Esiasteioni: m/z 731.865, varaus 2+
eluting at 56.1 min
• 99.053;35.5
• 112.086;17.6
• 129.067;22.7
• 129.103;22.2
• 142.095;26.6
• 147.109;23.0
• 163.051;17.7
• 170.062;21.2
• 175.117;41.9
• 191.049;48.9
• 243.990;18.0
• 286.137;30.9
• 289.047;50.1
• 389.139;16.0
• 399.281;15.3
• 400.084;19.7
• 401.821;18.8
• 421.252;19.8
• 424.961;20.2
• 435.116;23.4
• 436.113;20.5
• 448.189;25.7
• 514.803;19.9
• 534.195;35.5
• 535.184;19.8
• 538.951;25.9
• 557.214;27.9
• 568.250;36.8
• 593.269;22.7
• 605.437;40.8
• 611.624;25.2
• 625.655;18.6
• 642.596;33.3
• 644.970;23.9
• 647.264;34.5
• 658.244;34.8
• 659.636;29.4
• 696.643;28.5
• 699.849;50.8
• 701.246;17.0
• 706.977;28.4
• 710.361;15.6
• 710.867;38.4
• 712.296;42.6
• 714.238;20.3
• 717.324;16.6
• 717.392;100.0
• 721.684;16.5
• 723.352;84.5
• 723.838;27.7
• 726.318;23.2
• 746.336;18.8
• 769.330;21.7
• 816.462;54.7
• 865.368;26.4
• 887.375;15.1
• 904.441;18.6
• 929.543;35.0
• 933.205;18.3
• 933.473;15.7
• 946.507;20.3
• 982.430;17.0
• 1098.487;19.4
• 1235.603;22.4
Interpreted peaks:
717.39: y6
723.35: p-NH3²⁺
816.46: y7
191.05: b1
534.20: b4
929.54: y8
647.26: b5
435.12: b3
129.10: y1-H2O
514.80: y9²⁺
746.34: b6
163.05: a1
112.09: imm. R-NH3
Ranked matches:
  (carb)-M(ox)DEVLVADDLRK	0.35
  anything else	0.65

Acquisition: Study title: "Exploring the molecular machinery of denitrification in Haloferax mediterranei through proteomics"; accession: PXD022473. Derived from Haloferax mediterranei ATCC 33500. Sample conditions: strain: R-4 (ATCC 33500); material: membrane fraction (detergent micelles); genotype: wild type; treatment: anaerobic with 50 mM nitrate (denitrifying); time: 6 days anaerobic incubation; medium: 20% salt water with 0.5% yeast extract; extract: Triton X-100 solubilised membrane proteins; method: reversed-phase peptide LC, positive ESI QTOF, Auto MS/MS. Protease used: trypsin. The fragmentation method was CID.